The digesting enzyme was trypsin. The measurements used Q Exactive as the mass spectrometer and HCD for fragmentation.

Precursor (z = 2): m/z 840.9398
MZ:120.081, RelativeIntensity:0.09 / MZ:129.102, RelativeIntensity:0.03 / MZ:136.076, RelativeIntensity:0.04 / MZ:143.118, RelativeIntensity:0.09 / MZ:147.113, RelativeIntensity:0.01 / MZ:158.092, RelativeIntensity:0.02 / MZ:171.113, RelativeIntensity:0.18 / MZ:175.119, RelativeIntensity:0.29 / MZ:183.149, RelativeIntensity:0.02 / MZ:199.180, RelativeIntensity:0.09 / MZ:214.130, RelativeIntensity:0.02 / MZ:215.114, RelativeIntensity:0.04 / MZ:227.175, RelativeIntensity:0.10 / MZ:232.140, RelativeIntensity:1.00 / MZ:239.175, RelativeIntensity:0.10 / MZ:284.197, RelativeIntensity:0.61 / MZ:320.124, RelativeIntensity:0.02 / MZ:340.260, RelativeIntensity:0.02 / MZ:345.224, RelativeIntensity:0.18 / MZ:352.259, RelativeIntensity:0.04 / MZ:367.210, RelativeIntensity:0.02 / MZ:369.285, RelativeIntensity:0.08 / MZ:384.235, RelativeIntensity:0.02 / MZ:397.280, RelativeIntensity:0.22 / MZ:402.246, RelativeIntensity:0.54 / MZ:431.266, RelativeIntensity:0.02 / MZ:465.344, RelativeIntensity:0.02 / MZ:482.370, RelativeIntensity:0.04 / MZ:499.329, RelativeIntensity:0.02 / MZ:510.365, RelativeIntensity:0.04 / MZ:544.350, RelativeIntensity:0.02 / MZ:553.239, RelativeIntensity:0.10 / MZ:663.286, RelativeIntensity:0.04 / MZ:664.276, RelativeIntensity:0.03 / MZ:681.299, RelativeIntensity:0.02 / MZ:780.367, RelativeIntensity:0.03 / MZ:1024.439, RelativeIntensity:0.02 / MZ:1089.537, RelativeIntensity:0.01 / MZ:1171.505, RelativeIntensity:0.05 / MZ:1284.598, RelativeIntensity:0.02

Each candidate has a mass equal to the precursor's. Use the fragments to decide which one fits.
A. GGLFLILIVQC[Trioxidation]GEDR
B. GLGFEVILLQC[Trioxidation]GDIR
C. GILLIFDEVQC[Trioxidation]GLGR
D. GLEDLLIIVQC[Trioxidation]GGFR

Final answer: C, GILLIFDEVQC[Trioxidation]GLGR. The number of matched b and y ions is 1 for A, 2 for B, 14 for C and 2 for D.

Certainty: 90%
Interpreted peaks: 120.08 F immonium, 143.12 a2, 158.09 y1-NH3, 171.11 b2, 175.12 y1, 199.18 int(IL-CO), 214.13 y2-H2O, 215.11 y2-NH3, 227.18 int(IL), 232.14 y2, 284.20 b3, 340.26 int(ILL), 345.22 y3, 369.29 a4, 384.24 y4-H2O, 397.28 b4, 402.25 y4, 482.37 a5, 510.37 b5, 553.24 y5, 664.28 y6-NH3, 681.30 y6, 780.37 y7, 1024.44 y9, 1171.51 y10, 1284.60 y11